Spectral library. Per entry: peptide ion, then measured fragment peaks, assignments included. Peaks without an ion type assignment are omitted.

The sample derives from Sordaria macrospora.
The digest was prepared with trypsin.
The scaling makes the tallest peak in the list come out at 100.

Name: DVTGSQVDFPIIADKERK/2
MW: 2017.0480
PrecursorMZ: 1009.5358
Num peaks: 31
187.107 13 a2
215.102 14 b2
216.098 3 int SQ
303.213 8 y2
316.150 8 b3
355.161 9 b4-18
373.170 5 b4
374.167 9 int TGSQ
442.192 7 b5-18
460.203 10 b5
473.240 6 int DFPI
560.351 37 y4
570.250 17 b6-18
588.261 30 b6
669.321 6 b7-18
675.382 12 y5
687.331 16 b7
746.415 29 y6
784.348 3 b8-18
802.358 14 b8
859.498 20 y7
902.485 6 y16^2
931.420 6 b9-18
949.425 10 b9
972.581 6 y8
1069.630 100 y9
1216.705 78 y10
1331.731 56 y11
1430.794 25 y12
1431.797 26 y12 isotope
1786.930 12 y16-17
Confidence: 99%

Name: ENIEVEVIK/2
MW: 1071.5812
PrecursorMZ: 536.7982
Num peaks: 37
84.045 23 immonium E-18
84.081 6 immonium K-17
86.097 100 immonium L/I
102.055 21 a1
129.102 9 y1-18
130.086 11 y1-17
147.113 28 y1
201.123 7 int EV-28
211.107 4 int EV-18
215.139 4 int IE-28
216.098 6 a2
226.082 39 b2-18
227.065 8 b2-17
229.117 22 int EV
242.186 3 y2-18
243.134 10 int IE
244.092 37 b2
260.197 31 y2
328.186 18 int VEV
339.166 24 b3-18
340.150 11 b3-17
342.200 4 int IEV
357.177 3 b3
358.161 15 int EVE
359.264 21 y3
441.271 2 int VEVI
457.228 13 int EVEV
468.207 13 b4-18
470.297 7 y4-18
471.242 8 int IEVE
488.307 38 y4
567.273 5 b5-18
587.375 79 y5
698.406 27 y6-18
716.416 89 y6
829.500 27 y7
943.542 2 y8
Confidence: 99%

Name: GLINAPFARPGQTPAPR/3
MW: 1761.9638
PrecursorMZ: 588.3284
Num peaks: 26
143.118 8 a2
158.092 1 y1-17
171.112 4 b2
175.118 2 y1
186.087 2 int NA
228.134 6 int IN
255.145 3 y2-17
272.170 1 y2
284.196 2 b3
299.171 2 int INA
440.262 2 y4
452.252 1 b5-17
469.276 2 b5
472.269 1 int PFAR
599.326 4 y11^2
639.340 4 y12-17^2
683.371 20 y13^2
740.393 43 y14^2
788.420 4 y15-17^2
796.935 11 y15^2
823.444 10 y8
962.507 1 y9-17
1033.550 2 y10-17
1050.580 3 y10
1294.700 100 y12
1462.750 8 y14-17
Confidence: 99%